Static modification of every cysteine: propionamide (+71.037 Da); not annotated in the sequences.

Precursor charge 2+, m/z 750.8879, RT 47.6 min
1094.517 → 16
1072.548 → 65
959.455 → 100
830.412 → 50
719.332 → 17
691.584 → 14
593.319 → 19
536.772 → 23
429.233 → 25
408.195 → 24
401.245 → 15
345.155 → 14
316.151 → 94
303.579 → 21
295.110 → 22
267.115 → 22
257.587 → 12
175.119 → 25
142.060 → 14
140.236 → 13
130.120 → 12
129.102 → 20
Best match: SDLLLESYNKYR (90%)
PTMs: none; Chemical formula: C67H105N17O22; Calculated mass: 1499.7620 Da; Precursor mass error: -0.5 ppm; Share of listed intensity explained: 63%; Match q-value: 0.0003; Protein match: Myosin-9 (MYH9, F1MQ37); Position in protein: 290-301; Neutral mass: 1499.761 Da; Stretches of unproven order: S1-L3, S7-Y11
Labelled peaks: 175.119 -> y1 | 316.151 -> b3 | 429.233 -> b4 | 536.772 -> y8²⁺ | 593.319 -> y9²⁺ | 830.412 -> y6 | 959.455 -> y7 | 1072.548 -> y8

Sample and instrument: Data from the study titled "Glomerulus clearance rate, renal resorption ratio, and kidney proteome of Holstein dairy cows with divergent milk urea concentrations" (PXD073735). Species sampled: Bos taurus. Sample details: strain: German Holstein; material: kidney cortex and medulla; medium: total mixed ration, 15% crude protein. The peptides come from proteins digested with trypsin. MS used: Q Exactive HF.